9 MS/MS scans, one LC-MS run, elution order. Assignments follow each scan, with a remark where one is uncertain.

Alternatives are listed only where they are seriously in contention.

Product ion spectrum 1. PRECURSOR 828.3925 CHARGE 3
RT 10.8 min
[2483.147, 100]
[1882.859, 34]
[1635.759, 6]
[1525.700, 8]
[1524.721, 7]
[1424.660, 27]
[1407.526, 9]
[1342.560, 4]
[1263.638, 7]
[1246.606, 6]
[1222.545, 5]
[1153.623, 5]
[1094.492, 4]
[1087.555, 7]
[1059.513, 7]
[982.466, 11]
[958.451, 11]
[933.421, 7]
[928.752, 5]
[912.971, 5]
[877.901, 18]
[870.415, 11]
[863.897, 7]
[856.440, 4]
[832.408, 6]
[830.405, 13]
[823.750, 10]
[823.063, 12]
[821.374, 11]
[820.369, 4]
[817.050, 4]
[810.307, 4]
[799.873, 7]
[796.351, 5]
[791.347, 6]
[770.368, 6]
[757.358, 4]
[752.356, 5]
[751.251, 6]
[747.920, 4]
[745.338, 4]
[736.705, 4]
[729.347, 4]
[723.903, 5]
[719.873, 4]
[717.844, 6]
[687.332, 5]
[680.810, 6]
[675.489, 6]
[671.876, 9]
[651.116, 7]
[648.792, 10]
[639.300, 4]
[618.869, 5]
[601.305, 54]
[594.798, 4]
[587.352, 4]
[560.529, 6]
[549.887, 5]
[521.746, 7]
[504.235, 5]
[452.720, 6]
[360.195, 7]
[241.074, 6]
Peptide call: SQ[Deamidated]TVSHGGAREQGQTQTQPGSGQR (favoured, 75%)
Neutral mass: 2482.156 Da
Assignments:
- 360.195: y3+
- 504.235: b5+
- 521.746: y10-NH3++
- 601.305: y6+
- 648.792: b13++
- 830.405: y8+
- 877.901: b17++
- 933.421: b18-NH3++
- 958.451: y9+
- 982.466: b10+
- 1059.513: y10+
- 1094.492: b11-NH3+
- 1222.545: b12-NH3+
- 1424.660: b14+
- 1525.700: b15+
- 1635.759: b16-H2O+
- 1882.859: b18+
- 2483.147: p+

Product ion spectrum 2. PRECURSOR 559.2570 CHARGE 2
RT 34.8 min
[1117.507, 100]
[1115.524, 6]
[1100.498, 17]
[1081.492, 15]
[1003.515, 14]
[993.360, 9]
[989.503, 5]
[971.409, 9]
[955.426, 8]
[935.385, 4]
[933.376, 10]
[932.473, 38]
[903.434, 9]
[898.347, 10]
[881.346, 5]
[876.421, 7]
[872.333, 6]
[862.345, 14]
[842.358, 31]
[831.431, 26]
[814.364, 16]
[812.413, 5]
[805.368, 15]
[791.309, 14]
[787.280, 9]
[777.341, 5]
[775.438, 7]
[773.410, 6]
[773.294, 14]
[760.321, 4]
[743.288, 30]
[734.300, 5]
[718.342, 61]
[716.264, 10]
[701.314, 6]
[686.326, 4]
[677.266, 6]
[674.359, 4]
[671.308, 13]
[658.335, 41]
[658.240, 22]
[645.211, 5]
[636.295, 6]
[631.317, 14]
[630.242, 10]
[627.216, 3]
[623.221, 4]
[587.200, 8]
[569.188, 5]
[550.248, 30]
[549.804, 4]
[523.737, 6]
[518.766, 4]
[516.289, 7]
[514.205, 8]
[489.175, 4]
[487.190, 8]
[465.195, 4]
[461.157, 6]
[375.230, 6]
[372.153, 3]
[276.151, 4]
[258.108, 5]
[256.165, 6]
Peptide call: ALAAGGYDVEK with an aluminium ion in place of three protons (+23.958 Da); the site is not settled (probable, 90%)
Neutral mass: 1116.499 Da
Assignments:
- 256.165: b3+
- 276.151: y2+
- 514.205: y4+
- 523.737: y10++
- 550.248: p-H2O++
- 677.266: y5+
- 743.288: b8+
- 773.294: y7-H2O+
- 791.309: y7+
- 814.364: a9+
- 842.358: b9+
- 862.345: y8+
- 933.376: y9+
- 971.409: b10+
- 1117.507: p+

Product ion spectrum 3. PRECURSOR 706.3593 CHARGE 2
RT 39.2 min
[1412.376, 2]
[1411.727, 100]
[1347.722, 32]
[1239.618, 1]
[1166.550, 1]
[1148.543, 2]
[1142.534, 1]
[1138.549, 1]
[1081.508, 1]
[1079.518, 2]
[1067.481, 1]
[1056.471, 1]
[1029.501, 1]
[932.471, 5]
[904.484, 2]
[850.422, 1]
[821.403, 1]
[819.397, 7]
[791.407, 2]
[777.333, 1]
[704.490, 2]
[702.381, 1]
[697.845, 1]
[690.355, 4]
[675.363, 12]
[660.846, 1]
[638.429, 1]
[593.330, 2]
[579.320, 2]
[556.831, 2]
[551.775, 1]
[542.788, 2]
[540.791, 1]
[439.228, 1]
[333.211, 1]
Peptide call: LREYQELM[Oxidation]SVK (probable, 90%)
Chemical formula: C61H102N16O20S | Bond coverage: 7 of 10 | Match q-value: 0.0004 | Neutral mass: 1410.704 Da
Assignments:
- 333.211: y3+
- 593.330: y5+
- 690.355: b5+
- 697.845: p-NH3++
- 819.397: b6+
- 850.422: y7+
- 904.484: a7+
- 932.471: b7+
- 1079.518: b8+
- 1138.549: a9+
- 1142.534: y9+
- 1148.543: b9-H2O+
- 1166.550: b9+
- 1411.727: p+

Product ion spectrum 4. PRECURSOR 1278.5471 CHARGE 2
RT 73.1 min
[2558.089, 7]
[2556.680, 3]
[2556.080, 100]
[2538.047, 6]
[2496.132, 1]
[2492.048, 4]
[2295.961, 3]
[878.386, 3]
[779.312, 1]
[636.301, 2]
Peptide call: IM[Oxidation]QSSSEVGYDAM[Dioxidation]AGDFVNMVEK (outside chance, 20%); or IM[Oxidation]QSSSEVGYDAMAGDFVNM[Dioxidation]VEK (outside chance, 15%)
Positional isomers that this scan does not fully resolve.
Neutral mass: 2555.080 Da
Assignments (first sequence):
- 779.312: b7+
- 878.386: b8+
- 2295.961: y21+
- 2556.080: p+

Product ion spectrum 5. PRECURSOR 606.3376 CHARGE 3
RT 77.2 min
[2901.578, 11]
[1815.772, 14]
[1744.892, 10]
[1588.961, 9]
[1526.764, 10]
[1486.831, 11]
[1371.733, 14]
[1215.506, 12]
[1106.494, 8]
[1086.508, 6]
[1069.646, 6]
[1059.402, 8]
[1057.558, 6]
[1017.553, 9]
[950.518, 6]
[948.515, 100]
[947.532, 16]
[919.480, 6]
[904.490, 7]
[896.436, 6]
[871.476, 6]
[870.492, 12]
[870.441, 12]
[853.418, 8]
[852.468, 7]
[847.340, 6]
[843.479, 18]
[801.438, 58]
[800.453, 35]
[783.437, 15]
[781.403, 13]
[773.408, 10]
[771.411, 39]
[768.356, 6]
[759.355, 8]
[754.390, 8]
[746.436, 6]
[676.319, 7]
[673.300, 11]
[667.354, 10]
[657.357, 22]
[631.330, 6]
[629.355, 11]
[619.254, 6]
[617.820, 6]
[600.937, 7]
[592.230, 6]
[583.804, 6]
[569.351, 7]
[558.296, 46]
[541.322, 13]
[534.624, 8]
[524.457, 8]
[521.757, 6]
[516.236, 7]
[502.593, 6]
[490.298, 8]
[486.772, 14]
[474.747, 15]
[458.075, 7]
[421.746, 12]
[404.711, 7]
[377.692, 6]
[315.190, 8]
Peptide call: RKGTDVNVFNT[Dehydrated]ILTTR (outside chance, 35%)
Neutral mass: 1815.991 Da
Assignments:
- 377.692: b7-NH3++
- 490.298: y4+
- 558.296: b5+
- 657.357: b6+
- 754.390: b7-NH3+
- 771.411: b7+
- 783.437: y7-NH3+
- 800.453: y7+
- 852.468: b8-H2O+
- 870.492: b8+
- 947.532: y8+
- 1017.553: b9+

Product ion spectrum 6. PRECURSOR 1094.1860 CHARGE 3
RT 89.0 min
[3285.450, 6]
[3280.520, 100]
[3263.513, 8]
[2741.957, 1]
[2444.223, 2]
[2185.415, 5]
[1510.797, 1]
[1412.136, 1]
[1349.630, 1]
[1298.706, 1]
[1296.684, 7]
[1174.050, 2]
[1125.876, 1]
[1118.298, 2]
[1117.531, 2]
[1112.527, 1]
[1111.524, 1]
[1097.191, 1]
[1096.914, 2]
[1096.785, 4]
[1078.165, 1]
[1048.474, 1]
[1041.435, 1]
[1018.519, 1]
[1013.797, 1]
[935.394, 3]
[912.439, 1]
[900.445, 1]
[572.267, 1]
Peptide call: no reliable match
Neutral mass: 3279.536 Da

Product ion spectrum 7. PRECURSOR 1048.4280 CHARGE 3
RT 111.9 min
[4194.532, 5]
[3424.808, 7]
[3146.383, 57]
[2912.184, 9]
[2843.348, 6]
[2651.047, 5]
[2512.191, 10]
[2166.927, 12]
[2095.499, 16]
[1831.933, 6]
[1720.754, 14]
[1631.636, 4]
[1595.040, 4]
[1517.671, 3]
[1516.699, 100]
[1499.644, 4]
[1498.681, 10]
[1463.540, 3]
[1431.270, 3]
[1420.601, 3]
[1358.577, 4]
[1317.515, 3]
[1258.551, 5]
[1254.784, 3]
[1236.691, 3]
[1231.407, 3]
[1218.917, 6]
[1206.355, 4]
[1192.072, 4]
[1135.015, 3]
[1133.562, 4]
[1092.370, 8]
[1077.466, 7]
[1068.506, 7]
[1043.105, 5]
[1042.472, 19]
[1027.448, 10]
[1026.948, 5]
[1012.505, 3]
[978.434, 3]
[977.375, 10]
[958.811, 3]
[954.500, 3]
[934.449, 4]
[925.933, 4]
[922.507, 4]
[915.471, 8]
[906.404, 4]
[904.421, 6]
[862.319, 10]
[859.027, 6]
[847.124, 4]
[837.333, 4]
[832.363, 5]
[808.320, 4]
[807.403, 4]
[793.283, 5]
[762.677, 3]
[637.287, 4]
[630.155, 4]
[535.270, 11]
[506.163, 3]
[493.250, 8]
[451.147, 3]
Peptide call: NGEEGM[Oxidation]DIDDPFSGFPMGM[Dioxidation]GGFTNVNFGR (outside chance, 30%); or NGEEGM[Oxidation]DIDDPFSGFPM[Dioxidation]GMGGFTNVNFGR (outside chance, 10%)
Positional isomers that this scan does not fully resolve.
Neutral mass: 3142.262 Da
Assignments (first sequence):
- 493.250: y4+
- 807.403: y7+
- 832.363: y15++
- 862.319: b8+
- 1068.506: y10+
- 1092.370: b10+
- 1463.540: b14-NH3+
- 1498.681: y14-H2O+
- 1499.644: y14-NH3+
- 1720.754: y16+
- 2166.927: y20+
- 2651.047: b25+
- 2912.184: b27+

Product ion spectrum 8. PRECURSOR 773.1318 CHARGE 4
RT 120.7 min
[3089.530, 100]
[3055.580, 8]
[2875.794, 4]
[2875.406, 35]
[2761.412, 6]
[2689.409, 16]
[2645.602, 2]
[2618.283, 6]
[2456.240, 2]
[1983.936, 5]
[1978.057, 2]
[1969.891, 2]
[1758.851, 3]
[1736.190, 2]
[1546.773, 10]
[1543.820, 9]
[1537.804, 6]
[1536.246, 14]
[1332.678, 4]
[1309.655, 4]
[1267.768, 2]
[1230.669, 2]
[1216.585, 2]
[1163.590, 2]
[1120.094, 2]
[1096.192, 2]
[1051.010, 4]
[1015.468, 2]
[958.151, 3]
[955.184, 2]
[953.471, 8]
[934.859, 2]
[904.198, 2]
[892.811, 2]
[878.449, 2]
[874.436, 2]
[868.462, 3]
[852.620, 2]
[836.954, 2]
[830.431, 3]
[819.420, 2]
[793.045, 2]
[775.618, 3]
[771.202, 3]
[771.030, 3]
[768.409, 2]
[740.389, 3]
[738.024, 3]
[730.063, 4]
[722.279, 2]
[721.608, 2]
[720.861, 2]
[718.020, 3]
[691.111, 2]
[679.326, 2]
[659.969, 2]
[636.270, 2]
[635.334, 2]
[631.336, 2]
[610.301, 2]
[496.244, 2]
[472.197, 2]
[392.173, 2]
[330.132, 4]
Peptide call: unidentified
Neutral mass: 3088.498 Da

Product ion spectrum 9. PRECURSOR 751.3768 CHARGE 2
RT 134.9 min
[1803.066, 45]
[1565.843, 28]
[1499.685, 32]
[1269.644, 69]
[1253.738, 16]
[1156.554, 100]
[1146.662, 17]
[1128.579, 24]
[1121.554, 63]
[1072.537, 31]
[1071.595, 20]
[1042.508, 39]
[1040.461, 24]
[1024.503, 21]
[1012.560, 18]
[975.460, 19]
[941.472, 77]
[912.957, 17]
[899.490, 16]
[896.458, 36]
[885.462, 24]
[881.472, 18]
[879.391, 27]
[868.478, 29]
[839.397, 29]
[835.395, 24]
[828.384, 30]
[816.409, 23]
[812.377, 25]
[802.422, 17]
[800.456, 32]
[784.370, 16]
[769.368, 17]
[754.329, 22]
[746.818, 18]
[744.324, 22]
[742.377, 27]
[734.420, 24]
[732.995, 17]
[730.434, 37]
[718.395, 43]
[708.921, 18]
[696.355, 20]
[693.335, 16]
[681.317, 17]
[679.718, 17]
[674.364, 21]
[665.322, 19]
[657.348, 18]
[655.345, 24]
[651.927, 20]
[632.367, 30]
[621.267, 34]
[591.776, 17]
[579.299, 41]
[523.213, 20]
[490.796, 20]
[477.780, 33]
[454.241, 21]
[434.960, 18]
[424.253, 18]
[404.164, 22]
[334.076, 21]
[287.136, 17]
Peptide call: FLEFQYLTGGLVD (secure, 99%)
Chemical formula: C72H104N14O21 | Bond coverage: 6 of 12 | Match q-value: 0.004 | Neutral mass: 1500.739 Da
Assignments:
- 665.322: b5+
- 674.364: y7+
- 828.384: b6+
- 941.472: b7+
- 1024.503: b8-H2O+
- 1042.508: b8+
- 1156.554: b10+
- 1269.644: b11+

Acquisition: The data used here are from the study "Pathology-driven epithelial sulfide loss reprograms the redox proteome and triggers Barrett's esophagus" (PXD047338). The sample analysed here came from Homo sapiens. Biopsies lysed in HEN buffer with NBF-Cl; persulfidated proteins enriched (dimedone-based switch) or total proteome after methanol/chloroform precipitation; trypsin digestion, HLB desalting; nanoLC C18 gradient, timsTOF Pro 2 PASEF DDA; PEAKS Online. Sample details: material: esophageal biopsy. Proteins were proteolysed with trypsin. Data were collected on timsTOF Pro 2.